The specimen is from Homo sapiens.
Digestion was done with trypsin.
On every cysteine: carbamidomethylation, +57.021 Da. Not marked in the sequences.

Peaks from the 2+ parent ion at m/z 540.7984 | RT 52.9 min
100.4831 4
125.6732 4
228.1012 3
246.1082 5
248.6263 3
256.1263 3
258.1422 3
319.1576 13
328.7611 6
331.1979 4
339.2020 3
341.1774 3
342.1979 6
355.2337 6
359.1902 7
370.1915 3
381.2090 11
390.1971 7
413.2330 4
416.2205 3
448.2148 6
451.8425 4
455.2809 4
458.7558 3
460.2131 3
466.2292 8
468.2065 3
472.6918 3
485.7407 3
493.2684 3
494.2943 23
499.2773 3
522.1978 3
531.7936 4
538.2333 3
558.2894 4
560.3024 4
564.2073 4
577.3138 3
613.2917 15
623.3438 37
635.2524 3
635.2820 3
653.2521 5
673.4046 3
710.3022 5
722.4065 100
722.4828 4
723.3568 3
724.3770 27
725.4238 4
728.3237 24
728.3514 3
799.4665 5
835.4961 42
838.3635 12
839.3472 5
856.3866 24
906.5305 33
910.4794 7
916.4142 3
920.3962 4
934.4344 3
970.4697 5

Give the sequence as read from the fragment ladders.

With m/z 540.7984 and charge 2+, the precursor has a neutral mass of 1079.582 Da.

The y series goes from the C-terminus, and its starting value is water plus a proton (19.018):
y ion 381.2090: +362.1912 = an unread stretch
y ion 494.2943: +113.0853 = L/I
y ion 623.3438: +129.0495 = E
y ion 722.4065: +99.0627 = V
y ion 835.4961: +113.0896 = L/I
y ion 906.5305: +71.0344 = A
From the last y ion up to MH+: 174.06 = tentatively S + S

From a start of one proton (1.007), the b ions read from the N-terminal end:
b ion 246.1082: +245.1009 = maybe M + N; order not shown
b ion 359.1902: +113.0820 = L/I

The steps fix [gap 174.06]ALVEL[gap 362.1912], where a mass stands for residues that they leave open. L = Leu or Ile.

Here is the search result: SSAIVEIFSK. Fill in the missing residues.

Gap 174.06 -> SS (174.064)
Gap 362.1912 -> FSK (362.195)
Calculated mass 1079.586 Da; observed 1079.582 Da.

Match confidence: almost certain, 99%
Peaks accounted for: 228.1012 is b3-H2O, 246.1082 is b3, 331.1979 is a4, 341.1774 is b4-H2O, 359.1902 is b4, 381.2090 is y3, 494.2943 is y4, 531.7936 is precursor-H2O²⁺, 623.3438 is y5, 722.4065 is y6, 835.4961 is y7, 906.5305 is y8